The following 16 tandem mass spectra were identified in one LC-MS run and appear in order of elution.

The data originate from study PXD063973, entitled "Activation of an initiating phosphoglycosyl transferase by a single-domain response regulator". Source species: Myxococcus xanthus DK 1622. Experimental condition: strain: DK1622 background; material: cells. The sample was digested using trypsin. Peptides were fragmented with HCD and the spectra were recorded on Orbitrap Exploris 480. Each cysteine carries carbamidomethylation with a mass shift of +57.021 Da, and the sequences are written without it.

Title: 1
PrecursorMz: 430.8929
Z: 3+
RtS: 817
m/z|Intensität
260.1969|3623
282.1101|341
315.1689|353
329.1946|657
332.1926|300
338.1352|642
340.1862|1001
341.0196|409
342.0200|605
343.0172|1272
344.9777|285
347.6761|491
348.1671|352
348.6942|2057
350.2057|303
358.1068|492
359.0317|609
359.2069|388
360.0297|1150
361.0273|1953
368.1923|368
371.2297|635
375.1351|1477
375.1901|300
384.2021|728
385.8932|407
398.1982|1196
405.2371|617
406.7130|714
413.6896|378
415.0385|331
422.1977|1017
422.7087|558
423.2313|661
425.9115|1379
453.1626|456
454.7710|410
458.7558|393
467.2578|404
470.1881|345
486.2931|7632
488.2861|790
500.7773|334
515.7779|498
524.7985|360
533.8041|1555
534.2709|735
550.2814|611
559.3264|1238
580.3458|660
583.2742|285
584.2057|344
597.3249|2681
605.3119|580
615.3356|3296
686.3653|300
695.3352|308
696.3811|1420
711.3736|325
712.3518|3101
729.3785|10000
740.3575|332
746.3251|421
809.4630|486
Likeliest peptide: KLNAQMAAMQGK - fairly high, 90%
Modifications: none
Precursor error: -1.2 ppm
Intensity explained: 3%
Precursor neutral mass: 1289.657 Da
Fragment ions:
315.1689 y3-NH3
332.1926 y3
534.2709 y5
605.3119 y6
686.3653 b6
Another precursor seems to contribute: MNEPEIK (2+), giving y2 260.1969, b3 375.1351, y4 486.2931, y5 615.3356, y6 729.3785

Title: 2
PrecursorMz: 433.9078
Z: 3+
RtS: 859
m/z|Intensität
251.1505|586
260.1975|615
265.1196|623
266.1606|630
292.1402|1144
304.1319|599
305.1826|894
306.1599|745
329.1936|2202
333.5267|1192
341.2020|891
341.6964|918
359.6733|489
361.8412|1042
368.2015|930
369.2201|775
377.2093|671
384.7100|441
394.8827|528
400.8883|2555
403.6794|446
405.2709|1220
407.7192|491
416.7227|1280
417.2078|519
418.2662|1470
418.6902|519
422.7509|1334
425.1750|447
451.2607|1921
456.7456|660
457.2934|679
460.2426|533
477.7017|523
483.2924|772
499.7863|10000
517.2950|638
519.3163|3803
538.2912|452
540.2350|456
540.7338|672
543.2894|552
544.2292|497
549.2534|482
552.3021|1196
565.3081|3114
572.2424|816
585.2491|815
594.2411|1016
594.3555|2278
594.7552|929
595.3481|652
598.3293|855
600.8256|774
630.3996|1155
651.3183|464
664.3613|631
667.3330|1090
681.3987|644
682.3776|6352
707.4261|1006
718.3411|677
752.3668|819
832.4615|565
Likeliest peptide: VPALSPHTQPPR - fairly high, 90%
Modifications: none
Precursor error: -6.1 ppm
Intensity explained: 13%
Precursor neutral mass: 1298.702 Da
Fragment ions:
368.2015 y6++
369.2201 y3
400.8883 y11+++
407.7192 y7-H2O++
416.7227 y7++
460.2426 y8++
543.2894 y10-H2O++
552.3021 y10++
598.3293 y5
600.8256 y11++
Another precursor seems to contribute: DAYTLSAK (2+), giving y3 305.1826, y4 418.2662, y5 519.3163, y6 682.3776

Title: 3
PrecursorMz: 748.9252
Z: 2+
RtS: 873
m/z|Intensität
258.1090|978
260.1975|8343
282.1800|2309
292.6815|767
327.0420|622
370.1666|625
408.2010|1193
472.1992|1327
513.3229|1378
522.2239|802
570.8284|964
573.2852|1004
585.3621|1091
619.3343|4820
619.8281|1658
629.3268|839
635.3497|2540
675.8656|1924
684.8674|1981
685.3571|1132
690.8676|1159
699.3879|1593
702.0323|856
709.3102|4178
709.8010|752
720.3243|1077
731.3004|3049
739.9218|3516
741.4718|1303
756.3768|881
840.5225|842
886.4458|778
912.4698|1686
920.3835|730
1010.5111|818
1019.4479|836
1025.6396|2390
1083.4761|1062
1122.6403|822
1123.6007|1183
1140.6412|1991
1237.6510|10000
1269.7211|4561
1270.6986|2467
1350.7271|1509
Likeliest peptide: VQEDGKVRPLDIK - high, 99%
Modifications: none
Precursor error: +0.0 ppm
Intensity explained: 62%
Precursor neutral mass: 1495.836 Da
Fragment ions:
258.1090 internal-QE
260.1975 y2
472.1992 b4
513.3229 y9++
570.8284 y10++
585.3621 y5
619.3343 b11++
635.3497 y11++
675.8656 b12++
690.8676 y12-NH3++
699.3879 y12++
739.9218 parent-H2O++
741.4718 y6
756.3768 b7
840.5225 y7
912.4698 b8
1025.6396 y9
1122.6403 b10
1237.6510 b11
1269.7211 y11
1350.7271 b12

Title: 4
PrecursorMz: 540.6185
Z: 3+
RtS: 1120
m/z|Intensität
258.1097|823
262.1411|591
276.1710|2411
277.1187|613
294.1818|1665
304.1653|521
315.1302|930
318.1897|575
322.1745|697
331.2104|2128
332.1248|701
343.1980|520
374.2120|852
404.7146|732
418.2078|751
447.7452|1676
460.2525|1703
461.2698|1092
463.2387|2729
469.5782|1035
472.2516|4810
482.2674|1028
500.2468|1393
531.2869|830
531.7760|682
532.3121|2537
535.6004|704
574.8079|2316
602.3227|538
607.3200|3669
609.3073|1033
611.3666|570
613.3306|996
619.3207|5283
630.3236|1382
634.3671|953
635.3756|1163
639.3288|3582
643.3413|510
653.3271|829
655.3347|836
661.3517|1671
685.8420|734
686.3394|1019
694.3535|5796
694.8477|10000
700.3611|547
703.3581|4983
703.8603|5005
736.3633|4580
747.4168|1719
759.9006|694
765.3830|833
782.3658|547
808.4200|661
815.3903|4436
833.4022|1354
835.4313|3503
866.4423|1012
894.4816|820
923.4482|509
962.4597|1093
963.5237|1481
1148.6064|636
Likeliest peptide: TLQEGQKVEFEVGR - fairly high, 90%; alternatively TLQEGQKVEFDVAR - very low, 10%
More than one peptide fits the precursor and some of the fragments.
Modifications: none
Precursor error: +1.3 ppm
Intensity explained: 42%
Precursor neutral mass: 1618.834 Da
Fragment ions (best match):
258.1097 internal-QE
277.1187 internal-EF
304.1653 y5++
315.1302 internal-QEG
331.2104 y3
343.1980 b3
460.2525 y4
482.2674 y8++
574.8079 y10++
607.3200 y5
630.3236 y11-H2O++
639.3288 y11++
686.3394 b12-NH3++
694.3535 y12-H2O++
703.3581 y12++
703.8603 y12++ isotope
736.3633 y6
759.9006 y13++
835.4313 y7
963.5237 y8
1148.6064 y10
Another precursor seems to contribute: ERVDLSDFEAAKDK (3+), giving y2 262.1411, y4 461.2698, b4 500.2468, y5 532.3121, b5 613.3306, y6 661.3517, b6 700.3611, y7 808.4200, b7 815.3903, y8 923.4482, b8 962.4597

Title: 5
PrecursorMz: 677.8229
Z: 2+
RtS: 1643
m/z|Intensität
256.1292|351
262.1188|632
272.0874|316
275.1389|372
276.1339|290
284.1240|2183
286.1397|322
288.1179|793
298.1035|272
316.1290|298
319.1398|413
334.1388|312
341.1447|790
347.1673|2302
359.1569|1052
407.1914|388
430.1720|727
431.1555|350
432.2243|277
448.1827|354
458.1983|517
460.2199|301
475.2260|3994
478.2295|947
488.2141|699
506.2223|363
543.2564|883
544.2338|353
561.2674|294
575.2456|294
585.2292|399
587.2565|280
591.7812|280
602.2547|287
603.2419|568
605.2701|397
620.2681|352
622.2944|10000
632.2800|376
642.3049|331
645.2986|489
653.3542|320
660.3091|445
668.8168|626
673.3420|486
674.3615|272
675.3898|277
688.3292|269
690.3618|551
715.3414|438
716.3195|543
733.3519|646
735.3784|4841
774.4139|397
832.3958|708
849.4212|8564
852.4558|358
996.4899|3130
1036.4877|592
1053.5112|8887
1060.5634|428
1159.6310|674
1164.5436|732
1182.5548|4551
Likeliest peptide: ATEGFNLFQDGR - high, 99%
Modifications: none
Precursor error: -0.1 ppm
Intensity explained: 85%
Precursor neutral mass: 1353.631 Da
Fragment ions:
262.1188 internal-FN
276.1339 internal-FQ
284.1240 b3-H2O
288.1179 internal-TEG
316.1290 internal-EGF-H2O
319.1398 internal-GFN
334.1388 internal-EGF
341.1447 b4-H2O
347.1673 y3
359.1569 b4
432.2243 internal-GFNL
448.1827 internal-EGFN
458.1983 y4-NH3
475.2260 y4
478.2295 a5
488.2141 b5-H2O
506.2223 b5
591.7812 y10++
602.2547 b6-H2O
603.2419 b6-NH3
605.2701 y5-NH3
620.2681 b6
622.2944 y5
642.3049 y11++
668.8168 parent-H2O++
715.3414 b7-H2O
716.3195 b7-NH3
733.3519 b7
735.3784 y6
832.3958 y7-NH3
849.4212 y7
996.4899 y8
1036.4877 y9-NH3
1053.5112 y9
1164.5436 y10-H2O
1182.5548 y10

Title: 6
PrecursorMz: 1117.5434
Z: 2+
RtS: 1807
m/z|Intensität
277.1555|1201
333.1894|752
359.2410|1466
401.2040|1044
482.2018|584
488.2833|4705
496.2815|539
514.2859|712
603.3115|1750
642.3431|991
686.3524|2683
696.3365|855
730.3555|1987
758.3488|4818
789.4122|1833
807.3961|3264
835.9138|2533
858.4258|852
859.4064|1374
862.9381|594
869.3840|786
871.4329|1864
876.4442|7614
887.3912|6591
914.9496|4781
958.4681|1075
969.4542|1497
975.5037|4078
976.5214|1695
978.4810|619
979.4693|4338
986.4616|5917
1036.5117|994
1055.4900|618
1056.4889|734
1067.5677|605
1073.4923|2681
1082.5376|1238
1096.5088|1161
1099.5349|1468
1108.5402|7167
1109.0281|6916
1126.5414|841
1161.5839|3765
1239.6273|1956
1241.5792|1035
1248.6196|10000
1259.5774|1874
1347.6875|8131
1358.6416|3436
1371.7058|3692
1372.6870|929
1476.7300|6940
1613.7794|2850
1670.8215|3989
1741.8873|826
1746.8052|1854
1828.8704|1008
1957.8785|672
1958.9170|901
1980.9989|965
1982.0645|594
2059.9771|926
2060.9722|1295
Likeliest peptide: YLESAGHEVSWVSSVDEALR - high, 99%
Modifications: none
Precursor error: +3.2 ppm
Intensity explained: 81%
Precursor neutral mass: 2233.072 Da
Fragment ions:
277.1555 b2
359.2410 y3
401.2040 internal-LESA
488.2833 y4
603.3115 y5
730.3555 y13-NH3++
758.3488 b7
789.4122 y7
807.3961 y14++
835.9138 y15++
858.4258 y8-H2O
859.4064 y8-NH3
869.3840 b8-H2O
871.4329 y16++
876.4442 y8
887.3912 b8
914.9496 y17++
958.4681 a9
975.5037 y9
979.4693 y18++
986.4616 b9
1055.4900 b10-H2O
1056.4889 b10-H2O isotope
1073.4923 b10
1108.5402 parent-H2O++
1109.0281 parent-NH3++
1161.5839 y10
1248.6196 y11
1259.5774 b11
1347.6875 y12
1358.6416 b12
1476.7300 y13
1613.7794 y14
1670.8215 y15
1746.8052 b16
1828.8704 y17
2059.9771 b19
2060.9722 b19 isotope

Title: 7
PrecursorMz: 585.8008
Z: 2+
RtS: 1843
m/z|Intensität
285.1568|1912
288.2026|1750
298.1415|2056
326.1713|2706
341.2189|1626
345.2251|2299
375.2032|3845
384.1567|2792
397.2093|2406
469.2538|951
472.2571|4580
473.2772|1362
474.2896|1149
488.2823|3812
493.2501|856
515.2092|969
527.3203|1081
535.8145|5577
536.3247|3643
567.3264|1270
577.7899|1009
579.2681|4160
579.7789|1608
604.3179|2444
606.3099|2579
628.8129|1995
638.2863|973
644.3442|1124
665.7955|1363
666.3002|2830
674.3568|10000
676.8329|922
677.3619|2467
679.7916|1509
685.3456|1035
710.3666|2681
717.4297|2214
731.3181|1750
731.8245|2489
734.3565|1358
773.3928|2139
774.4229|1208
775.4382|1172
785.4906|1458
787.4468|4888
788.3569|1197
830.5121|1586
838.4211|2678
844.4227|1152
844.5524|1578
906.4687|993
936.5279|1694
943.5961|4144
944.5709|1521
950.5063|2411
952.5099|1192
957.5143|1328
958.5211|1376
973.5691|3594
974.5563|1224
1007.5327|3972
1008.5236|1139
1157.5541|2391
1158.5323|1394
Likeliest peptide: YGYLWLAER - high, 99%
Modifications: none
Precursor error: +0.1 ppm
Intensity explained: 23%
Precursor neutral mass: 1169.587 Da
Fragment ions:
375.2032 y3
384.1567 b3
488.2823 y4
674.3568 y5
787.4468 y6
950.5063 y7
1007.5327 y8

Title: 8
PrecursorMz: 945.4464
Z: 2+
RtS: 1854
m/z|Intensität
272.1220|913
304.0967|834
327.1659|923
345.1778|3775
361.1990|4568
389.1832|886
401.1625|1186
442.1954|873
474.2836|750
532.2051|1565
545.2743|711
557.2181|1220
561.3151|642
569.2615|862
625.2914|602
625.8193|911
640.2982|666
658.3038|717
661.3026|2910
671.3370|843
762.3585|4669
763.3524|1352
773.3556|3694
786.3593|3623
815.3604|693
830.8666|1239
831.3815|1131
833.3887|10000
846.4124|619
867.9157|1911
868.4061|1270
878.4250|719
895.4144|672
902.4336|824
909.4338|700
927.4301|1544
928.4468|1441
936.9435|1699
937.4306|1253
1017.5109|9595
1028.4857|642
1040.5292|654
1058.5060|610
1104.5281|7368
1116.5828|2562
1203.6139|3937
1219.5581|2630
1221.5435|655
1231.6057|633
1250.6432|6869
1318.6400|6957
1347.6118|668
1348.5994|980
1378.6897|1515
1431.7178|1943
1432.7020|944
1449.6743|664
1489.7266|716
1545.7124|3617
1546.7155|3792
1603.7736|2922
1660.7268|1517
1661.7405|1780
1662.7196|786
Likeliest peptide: TKDPTQDPEWMSLWR - high, 99%
Modifications: none
Precursor error: +0.2 ppm
Intensity explained: 34%
Precursor neutral mass: 1888.878 Da
Fragment ions:
327.1659 b3-H2O
345.1778 b3
361.1990 y2
442.1954 internal-DPTQ
474.2836 y3
561.3151 y4
671.3370 b6
773.3556 y12++
786.3593 b7
830.8666 y13++
878.4250 y6
936.9435 parent-NH3++
1104.5281 y8
1219.5581 y9
1347.6118 y10
1545.7124 y12
1546.7155 y12 isotope
1660.7268 y13
1661.7405 y13 isotope

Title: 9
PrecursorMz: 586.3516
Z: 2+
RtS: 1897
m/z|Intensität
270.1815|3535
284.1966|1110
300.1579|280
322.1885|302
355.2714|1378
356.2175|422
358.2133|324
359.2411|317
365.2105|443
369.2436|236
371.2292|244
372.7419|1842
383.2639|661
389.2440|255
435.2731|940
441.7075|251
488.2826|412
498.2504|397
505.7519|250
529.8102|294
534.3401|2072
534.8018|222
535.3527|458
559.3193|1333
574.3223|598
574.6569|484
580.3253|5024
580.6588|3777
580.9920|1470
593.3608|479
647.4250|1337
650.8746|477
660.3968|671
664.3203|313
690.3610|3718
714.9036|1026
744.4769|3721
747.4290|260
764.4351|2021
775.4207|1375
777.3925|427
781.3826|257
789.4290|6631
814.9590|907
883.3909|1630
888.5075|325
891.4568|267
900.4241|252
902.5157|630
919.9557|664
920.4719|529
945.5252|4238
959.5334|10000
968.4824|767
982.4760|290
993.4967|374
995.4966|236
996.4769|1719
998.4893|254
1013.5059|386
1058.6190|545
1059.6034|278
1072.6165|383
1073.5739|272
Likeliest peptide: LLGLDGTIELK - fairly high, 90%
Modifications: none
Precursor error: +2.3 ppm
Intensity explained: 12%
Precursor neutral mass: 1170.689 Da
Fragment ions:
284.1966 b3
322.1885 y6-NH3++
371.2292 y3-H2O
389.2440 y3
529.8102 y10++
660.3968 y6
775.4207 y7
888.5075 y8
945.5252 y9
1058.6190 y10

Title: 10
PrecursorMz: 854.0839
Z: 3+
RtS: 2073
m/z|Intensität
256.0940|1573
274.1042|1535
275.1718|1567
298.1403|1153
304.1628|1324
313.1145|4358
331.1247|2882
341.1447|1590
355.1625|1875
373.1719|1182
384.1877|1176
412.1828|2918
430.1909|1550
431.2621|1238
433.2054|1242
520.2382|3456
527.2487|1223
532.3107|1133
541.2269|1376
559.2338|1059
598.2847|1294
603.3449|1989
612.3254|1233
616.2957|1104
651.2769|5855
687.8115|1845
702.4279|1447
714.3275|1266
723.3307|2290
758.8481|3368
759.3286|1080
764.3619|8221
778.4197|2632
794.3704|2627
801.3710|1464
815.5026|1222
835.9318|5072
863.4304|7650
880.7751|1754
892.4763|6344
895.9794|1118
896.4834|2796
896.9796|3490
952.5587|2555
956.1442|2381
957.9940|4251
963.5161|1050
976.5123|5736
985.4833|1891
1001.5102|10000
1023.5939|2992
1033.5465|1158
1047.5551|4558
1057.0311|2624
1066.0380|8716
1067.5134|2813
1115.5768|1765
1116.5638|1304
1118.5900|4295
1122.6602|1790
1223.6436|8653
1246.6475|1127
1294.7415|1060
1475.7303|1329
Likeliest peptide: GDASVESMLDTCTAVAHLVATGVQK - high, 99%
Modifications: only the fixed ones
Precursor error: -0.4 ppm
Intensity explained: 44%
Precursor neutral mass: 2559.230 Da
Fragment ions:
256.0940 internal-DAS-H2O
274.1042 internal-DAS
275.1718 y2
313.1145 b4-H2O
331.1247 b4
373.1719 internal-DASV
412.1828 b5-H2O
430.1909 b5
431.2621 y4
532.3107 y5
541.2269 b6-H2O
559.2338 b6
603.3449 y6
702.4279 y7
778.4197 y15++
815.5026 y8
835.9318 y16++
892.4763 y17++
952.5587 y9
957.9940 y18++
1001.5102 y19++
1023.5939 y10
1057.0311 y20-H2O++
1066.0380 y20++
1115.5768 y21++
1122.6602 y11
1294.7415 y13

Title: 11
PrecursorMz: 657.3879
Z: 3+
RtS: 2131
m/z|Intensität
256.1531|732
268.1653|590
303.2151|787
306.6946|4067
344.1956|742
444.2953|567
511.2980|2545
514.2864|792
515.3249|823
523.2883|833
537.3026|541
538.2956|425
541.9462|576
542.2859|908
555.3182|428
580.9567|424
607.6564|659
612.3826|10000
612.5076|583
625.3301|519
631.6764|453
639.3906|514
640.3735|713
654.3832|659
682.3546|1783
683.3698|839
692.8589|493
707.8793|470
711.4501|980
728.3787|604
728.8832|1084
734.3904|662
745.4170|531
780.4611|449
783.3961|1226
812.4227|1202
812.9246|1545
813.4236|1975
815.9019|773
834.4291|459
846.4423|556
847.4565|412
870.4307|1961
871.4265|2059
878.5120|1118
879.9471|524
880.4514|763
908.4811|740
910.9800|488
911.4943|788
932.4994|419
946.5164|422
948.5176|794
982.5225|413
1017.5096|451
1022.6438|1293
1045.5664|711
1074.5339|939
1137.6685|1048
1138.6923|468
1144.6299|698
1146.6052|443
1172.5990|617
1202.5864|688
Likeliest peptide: TLPVFFKDPTLVPAVVAR - high, 99%
Modifications: none
Precursor error: +0.9 ppm
Intensity explained: 41%
Precursor neutral mass: 1969.142 Da
Fragment ions:
268.1653 internal-VPA
306.6946 y6++
344.1956 internal-PVF
444.2953 y4
514.2864 b9-H2O++
515.3249 y5
523.2883 b9++
612.3826 y6
711.4501 y7
734.3904 internal-PVFFKD
780.4611 y14++
878.5120 y16++
948.5176 b8
1022.6438 y10
1045.5664 b9
1137.6685 y11
1146.6052 b10
Another precursor seems to contribute: ELAGLAVIGAGFSTGSTVYR (3+), giving y4 538.2956, y5 625.3301, b7 654.3832, y6 682.3546, y7 783.3961, y8 870.4307, y12 1202.5864

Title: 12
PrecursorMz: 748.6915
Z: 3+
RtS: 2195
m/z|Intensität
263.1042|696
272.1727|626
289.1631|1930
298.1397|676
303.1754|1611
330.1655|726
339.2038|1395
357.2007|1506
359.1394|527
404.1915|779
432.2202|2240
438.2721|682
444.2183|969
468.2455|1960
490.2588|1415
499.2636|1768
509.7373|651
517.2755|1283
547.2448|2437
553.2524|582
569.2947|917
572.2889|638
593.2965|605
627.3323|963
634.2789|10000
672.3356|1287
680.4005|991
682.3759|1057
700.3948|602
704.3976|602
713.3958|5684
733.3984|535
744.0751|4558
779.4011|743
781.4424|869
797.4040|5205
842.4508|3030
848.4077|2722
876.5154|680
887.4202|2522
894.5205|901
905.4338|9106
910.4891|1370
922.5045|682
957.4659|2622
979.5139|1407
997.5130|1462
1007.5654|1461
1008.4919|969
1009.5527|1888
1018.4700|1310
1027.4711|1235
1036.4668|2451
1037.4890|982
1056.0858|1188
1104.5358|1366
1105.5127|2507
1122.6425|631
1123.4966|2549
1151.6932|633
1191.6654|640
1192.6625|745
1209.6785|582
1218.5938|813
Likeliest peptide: MISQAFGYELFDEPVIDNR - fairly high, 90%
Modifications: none
Precursor error: -1.9 ppm
Intensity explained: 22%
Precursor neutral mass: 2243.053 Da
Fragment ions:
289.1631 y2
357.2007 y6++
404.1915 y3
499.2636 y4-H2O
517.2755 y4
713.3958 y6
842.4508 y7
848.4077 y14-H2O++
957.4659 y8
1027.4711 b9
1104.5358 y9

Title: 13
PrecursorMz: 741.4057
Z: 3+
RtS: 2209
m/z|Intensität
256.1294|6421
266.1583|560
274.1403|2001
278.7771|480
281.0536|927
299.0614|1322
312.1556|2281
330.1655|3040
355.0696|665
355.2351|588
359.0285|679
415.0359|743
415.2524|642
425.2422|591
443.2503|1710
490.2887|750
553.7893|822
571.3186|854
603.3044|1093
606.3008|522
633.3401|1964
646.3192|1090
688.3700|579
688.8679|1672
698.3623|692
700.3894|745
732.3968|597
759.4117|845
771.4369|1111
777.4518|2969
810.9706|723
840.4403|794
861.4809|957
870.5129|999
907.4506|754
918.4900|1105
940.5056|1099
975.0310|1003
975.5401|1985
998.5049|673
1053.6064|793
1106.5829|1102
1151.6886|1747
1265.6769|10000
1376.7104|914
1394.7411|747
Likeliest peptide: SSVLDTILQPDLYPELYKK - fairly high, 90%
Modifications: none
Precursor error: +3.2 ppm
Intensity explained: 65%
Precursor neutral mass: 2221.195 Da
Fragment ions:
256.1294 b3-H2O
274.1403 b3
312.1556 internal-LDT-H2O
330.1655 internal-LDT
355.2351 internal-ILQ
443.2503 internal-LDTI
603.3044 b6
633.3401 y10++
688.3700 y11-H2O++
688.8679 y11-NH3++
698.3623 b7-H2O
777.4518 y6
918.4900 y15++
940.5056 y7
975.0310 y16++
975.5401 y16++ isotope
1053.6064 y8
1265.6769 y10
1376.7104 y11-NH3

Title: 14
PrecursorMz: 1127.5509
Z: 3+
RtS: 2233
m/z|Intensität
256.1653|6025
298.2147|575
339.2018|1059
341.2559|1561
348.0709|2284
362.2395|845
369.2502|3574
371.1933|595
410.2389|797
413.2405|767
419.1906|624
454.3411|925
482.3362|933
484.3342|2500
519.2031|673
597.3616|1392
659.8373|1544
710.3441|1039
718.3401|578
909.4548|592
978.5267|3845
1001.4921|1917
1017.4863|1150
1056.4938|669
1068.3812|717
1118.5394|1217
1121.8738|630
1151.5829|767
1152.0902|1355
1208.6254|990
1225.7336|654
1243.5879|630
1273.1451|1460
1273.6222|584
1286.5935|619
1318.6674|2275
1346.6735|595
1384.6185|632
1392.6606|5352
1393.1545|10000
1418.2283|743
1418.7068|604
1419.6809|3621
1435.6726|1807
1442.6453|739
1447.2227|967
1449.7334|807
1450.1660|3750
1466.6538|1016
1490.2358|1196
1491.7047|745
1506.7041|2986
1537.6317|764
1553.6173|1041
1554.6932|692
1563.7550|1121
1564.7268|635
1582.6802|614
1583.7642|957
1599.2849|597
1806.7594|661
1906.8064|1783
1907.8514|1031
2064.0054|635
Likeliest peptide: LAALLDPDSFEEFDKELEPQDPLGFSDSKK - fairly high, 90%
Modifications: none
Precursor error: -1.1 ppm
Intensity explained: 50%
Precursor neutral mass: 3379.631 Da
Fragment ions:
256.1653 b3
298.2147 internal-ALL
341.2559 a4
362.2395 y3
369.2502 b4
413.2405 internal-ALLD
454.3411 a5
482.3362 b5
597.3616 b6
659.8373 y12++
978.5267 y9
1121.8738 parent-NH3+++
1318.6674 y12
1392.6606 y24++
1393.1545 y24++ isotope
1450.1660 y25++
1506.7041 y26++
Another precursor seems to contribute: MMSGGMPGMGMPMQLPQIAPGYTPPMGQAAM[Oxidation]AK (3+), giving y10 1017.4863, b11 1068.3812, y11 1118.5394, y14 1435.6726

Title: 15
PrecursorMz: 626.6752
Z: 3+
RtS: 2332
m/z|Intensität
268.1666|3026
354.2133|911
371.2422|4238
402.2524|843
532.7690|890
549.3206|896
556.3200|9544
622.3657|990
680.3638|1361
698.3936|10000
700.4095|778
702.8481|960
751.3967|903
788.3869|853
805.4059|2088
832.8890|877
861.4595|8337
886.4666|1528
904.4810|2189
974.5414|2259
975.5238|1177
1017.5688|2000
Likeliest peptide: ATLFDSLGVLYAAGQPVR - fairly high, 90%
Modifications: none
Precursor error: -0.5 ppm
Intensity explained: 83%
Precursor neutral mass: 1877.004 Da
Fragment ions:
268.1666 b3-H2O
354.2133 y3-NH3
371.2422 y3
556.3200 y5
622.3657 y12++
698.3936 y7
805.4059 b8
861.4595 y8
886.4666 b9-H2O
904.4810 b9
974.5414 y9
1017.5688 b10

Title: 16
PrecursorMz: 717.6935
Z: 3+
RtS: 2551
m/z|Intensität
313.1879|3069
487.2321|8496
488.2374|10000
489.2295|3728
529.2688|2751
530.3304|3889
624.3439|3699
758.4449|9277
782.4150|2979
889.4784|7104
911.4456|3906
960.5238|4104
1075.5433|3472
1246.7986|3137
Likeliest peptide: NVVESLASEFDAMDIAAAAVK - fairly high, 90%
Modifications: none
Precursor error: +1.0 ppm
Intensity explained: 64%
Precursor neutral mass: 2150.059 Da
Fragment ions:
313.1879 b3
529.2688 b5
530.3304 y6
624.3439 b6-H2O
758.4449 y8
782.4150 b8-H2O
889.4784 y9
911.4456 b9-H2O
960.5238 y10
1075.5433 y11